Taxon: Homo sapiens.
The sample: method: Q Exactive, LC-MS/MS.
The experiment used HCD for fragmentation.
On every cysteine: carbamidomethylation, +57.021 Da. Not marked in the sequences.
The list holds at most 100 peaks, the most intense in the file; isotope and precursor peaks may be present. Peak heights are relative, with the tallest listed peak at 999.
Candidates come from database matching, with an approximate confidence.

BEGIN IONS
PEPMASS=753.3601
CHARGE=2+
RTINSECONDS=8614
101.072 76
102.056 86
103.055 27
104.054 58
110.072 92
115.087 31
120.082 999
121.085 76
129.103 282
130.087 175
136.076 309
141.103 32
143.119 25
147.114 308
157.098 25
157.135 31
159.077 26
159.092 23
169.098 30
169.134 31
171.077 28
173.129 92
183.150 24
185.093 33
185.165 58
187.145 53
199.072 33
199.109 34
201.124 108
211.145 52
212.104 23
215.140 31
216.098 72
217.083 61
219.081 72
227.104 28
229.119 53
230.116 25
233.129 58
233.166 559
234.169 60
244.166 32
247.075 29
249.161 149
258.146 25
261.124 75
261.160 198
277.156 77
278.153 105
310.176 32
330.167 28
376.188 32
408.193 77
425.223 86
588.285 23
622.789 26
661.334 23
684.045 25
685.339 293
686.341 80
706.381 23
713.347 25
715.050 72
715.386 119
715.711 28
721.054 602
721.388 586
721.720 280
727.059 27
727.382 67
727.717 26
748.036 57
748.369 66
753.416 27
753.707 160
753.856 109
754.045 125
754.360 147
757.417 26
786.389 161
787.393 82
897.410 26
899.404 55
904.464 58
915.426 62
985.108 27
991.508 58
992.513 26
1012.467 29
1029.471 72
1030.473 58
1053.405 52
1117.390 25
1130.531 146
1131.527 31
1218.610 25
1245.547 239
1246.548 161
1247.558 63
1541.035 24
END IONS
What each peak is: 102.056 [imm. E] | 104.054 [imm. M] | 120.082 [imm. F] | 121.085 [imm. F+i] | 129.103 [y1-H2O] | 130.087 [y1-NH3] | 136.076 [imm. Y] | 147.114 [y1] | 199.072 [internal DT-H2O] | 199.109 [internal TP] | 201.124 [internal LD-CO] | 216.098 [internal TN] | 217.083 [internal DT] | 229.119 [internal LD] | 233.166 [a2] | 234.169 [a2+i] | 261.124 [y2-NH3] | 261.160 [b2] | 278.153 [y2] | 330.167 [internal LDT] | 376.188 [b3] | 408.193 [y3-NH3] | 425.223 [y3] | 588.285 [y4] | 685.339 [y5] | 686.341 [y5+i] | 786.389 [y6] | 787.393 [y6+i] | 897.410 [y7-H2O] | 915.426 [y7] | 1029.471 [y8] | 1030.473 [y8+i] | 1130.531 [y9] | 1131.527 [y9+i] | 1245.547 [y10] | 1246.548 [y10+i] | 1247.558 [y10+2i]
Best match: FLDTNETPYFMK [0.99]
Mods: none
Chemical formula: C70H100N14O21S
Theoretical neutral mass: 1504.6908 Da
Precursor mass error: +9.8 ppm
Backbone bonds with an ion: 10 of 11
Protein: X-ray repair cross-complementing protein 5 (XRCC5, P13010)
Position in protein: 623-634